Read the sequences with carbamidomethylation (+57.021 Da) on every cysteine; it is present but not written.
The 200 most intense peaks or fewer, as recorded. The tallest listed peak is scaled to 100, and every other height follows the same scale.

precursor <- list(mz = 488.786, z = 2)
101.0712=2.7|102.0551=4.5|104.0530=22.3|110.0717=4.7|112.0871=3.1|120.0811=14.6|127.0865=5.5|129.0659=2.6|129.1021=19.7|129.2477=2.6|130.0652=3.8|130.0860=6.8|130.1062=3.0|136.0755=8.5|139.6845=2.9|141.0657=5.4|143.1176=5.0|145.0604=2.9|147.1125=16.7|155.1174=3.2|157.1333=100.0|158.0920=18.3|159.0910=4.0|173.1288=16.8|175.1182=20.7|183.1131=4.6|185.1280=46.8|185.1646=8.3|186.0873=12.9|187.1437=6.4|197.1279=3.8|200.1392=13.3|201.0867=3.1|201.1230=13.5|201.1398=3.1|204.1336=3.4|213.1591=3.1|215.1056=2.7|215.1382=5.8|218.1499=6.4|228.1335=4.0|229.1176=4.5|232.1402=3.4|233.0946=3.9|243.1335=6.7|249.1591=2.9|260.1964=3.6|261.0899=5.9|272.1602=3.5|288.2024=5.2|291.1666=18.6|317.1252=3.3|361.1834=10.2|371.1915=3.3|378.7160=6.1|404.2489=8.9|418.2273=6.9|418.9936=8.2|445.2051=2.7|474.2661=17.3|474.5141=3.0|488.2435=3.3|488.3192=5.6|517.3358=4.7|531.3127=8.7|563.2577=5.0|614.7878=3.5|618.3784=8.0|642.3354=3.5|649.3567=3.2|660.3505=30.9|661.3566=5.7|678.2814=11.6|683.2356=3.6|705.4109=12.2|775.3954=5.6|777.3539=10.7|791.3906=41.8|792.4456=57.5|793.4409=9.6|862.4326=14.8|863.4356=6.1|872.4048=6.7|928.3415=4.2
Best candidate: ALSSTLLSGK (99%)
Chemical formula: C42H77N11O15; Monoisotopic mass: 975.5601 Da; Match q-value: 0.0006; Protein match: LysM domain-containing protein (AXG93_4225s1260, A0A176WU63); Measured neutral mass: 975.557 Da; Stretches of unproven order: A1-L2
Peak identities:
129.1021 y1-18
130.0860 y1-17
147.1125 y1
157.1333 a2
185.1280 b2
204.1336 y2
272.1602 b3
291.1666 y3
404.2489 y4
517.3358 y5
618.3784 y6
705.4109 y7
792.4456 y8
Apparently also in the isolation window: SLVDMAADR [z=2] - y1 175.1182, b2 201.1230, y3 361.1834, y5 563.2577, y6 678.2814, y7 777.3539

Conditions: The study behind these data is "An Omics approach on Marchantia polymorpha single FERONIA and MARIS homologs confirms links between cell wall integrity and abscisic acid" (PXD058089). The sample was prepared from Marchantia polymorpha. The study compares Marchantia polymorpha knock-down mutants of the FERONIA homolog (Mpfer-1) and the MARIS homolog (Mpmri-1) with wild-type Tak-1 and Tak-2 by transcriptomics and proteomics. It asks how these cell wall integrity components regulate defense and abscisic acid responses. Sample conditions: run type: fraction series; material: thallus with rhizoids; pooled conditions: Tak-1, Tak-2, Mpfer-1, Mpmri-1; extract: strong cation exchange fractionation; fraction: SCX fraction 6. Enzymatic digestion was performed using trypsin. Data were collected with HCD fragmentation on Q Exactive Plus.